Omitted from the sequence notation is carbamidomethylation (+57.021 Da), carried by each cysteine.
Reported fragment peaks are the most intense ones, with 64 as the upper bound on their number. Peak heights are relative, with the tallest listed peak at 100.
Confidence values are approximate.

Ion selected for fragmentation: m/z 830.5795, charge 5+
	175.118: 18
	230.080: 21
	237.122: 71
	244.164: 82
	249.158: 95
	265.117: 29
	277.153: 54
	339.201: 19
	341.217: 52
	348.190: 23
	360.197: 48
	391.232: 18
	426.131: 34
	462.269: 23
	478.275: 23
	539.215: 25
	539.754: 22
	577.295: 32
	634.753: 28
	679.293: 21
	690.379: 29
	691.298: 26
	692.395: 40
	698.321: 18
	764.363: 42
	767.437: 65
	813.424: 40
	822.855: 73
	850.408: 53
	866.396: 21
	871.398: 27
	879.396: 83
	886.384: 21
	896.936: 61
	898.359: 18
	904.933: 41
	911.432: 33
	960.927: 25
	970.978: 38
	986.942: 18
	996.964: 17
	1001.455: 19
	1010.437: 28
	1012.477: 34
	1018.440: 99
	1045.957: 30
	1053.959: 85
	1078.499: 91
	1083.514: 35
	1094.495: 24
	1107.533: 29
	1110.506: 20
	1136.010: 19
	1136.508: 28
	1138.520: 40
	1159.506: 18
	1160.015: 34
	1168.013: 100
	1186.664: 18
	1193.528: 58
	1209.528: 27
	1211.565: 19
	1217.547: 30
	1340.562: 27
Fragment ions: y2 +PK 244.164; y3 +F 391.232; y4 +A 462.269; y5 +D 577.295; y6 +L 690.379; y7 +C 850.408; y9 +PM 1078.499; y9²⁺ 539.754; y10 +D 1193.528; y11 +M(+15.99) 1340.562; b2 +TY 265.117; b9 1001.455; b10 +H 1138.520; b14²⁺ 822.855; b15²⁺ +L 879.396; b16²⁺ +Y 960.927; b17²⁺ +D 1018.440; b17³⁺ 679.293; b18²⁺ +A 1053.959; b19²⁺ +L 1110.506; b20²⁺ +D 1168.013; b21²⁺ +V 1217.547; b20-NH3²⁺ 1159.506; a2 237.122; int YL-CO 249.158; int YL 277.153; int YM(+15.99)D 426.131; int M(+15.99)LYD 539.215; b20-NH3²⁺ iso1 1160.015
Interpretation: TYLNGDHVTHPDFM(+15.99)LYDALDVVLYM(+15.99)DPMCLDAFPK (98%)
Mods: oxidation on M14 and oxidation on M25; Elemental formula: C187H274N42O57S4; Monoisotopic mass: 4147.8716 Da; Mass error: -2.5 ppm; Cleavages seen: 20 of 34; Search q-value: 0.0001; From protein: Glutathione S-transferase class-mu 26 kDa isozyme (P08515); Residues: 141-175; Residues the ladder does not order: T1-Y2, L3-T9, P11-M14, V22-Y24, P27-M28, P34-K35

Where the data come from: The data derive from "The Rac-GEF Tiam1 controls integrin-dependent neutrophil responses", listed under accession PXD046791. The analysed material came from Mus musculus. Sample conditions: material: neutrophils; treatment: fMLP; bait GST-Rac1-G15A; extract: GST-Rac1-G15A pull-down, high-pH reversed-phase fractions. Proteolytic enzyme: trypsin. Instrument used: Orbitrap Fusion Lumos. Fragmentation used: HCD.